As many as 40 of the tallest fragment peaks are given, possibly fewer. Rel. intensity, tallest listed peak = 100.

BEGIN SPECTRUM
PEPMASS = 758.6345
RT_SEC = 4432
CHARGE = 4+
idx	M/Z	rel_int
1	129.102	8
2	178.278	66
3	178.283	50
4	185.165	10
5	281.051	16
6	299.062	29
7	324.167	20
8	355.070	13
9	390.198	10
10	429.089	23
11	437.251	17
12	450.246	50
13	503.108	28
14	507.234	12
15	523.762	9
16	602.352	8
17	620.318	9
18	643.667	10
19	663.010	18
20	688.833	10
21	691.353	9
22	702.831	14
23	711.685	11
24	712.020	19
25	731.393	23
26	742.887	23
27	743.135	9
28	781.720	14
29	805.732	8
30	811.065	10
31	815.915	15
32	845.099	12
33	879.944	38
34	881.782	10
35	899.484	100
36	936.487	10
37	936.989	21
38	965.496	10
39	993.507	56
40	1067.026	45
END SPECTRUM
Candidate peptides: {"VSHLPDDQFLDHIIQLGGM[+15.9949]PAELVENK": "90%"}
Modified residues: oxidation on M19; Theoretical neutral mass: 3030.5121 Da; Error: -1.0 ppm; Share of listed intensity explained: 55%; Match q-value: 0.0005; Order taken from the database: V1-H3, P5-H12, P20-A21, L23-V24, E25-K27
Annotated peaks: y8 = 899.484 | b18 2+ = 993.507 | y8 2+ = 450.246 | b19 2+ = 1067.026 | b15 2+ = 879.944 | y6 = 731.393 | b16 2+ 13C = 936.989 | b3 = 324.167 | b19 3+ 13C = 712.020 | b4 = 437.251 | b14 2+ = 815.915 | b12 2+ = 702.831 | b19 3+ = 711.685 | b17 3+ = 643.667 | b16 2+ = 936.487 | y3 = 390.198 | y9 2+ = 523.762 | y1-H2O = 129.102 | y5 = 602.352

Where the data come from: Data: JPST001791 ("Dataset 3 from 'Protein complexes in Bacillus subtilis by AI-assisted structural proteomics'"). The sample material stems from Bacillus subtilis subsp. subtilis str. 168. Sample conditions: strain: 168; material: cells, soluble proteome; treatment: in-cell crosslinking with DSSO; extract: crosslinked peptides enriched by cation exchange and size exclusion chromatography. Cleavage enzyme: trypsin. Note that the instrument was Orbitrap Fusion Lumos.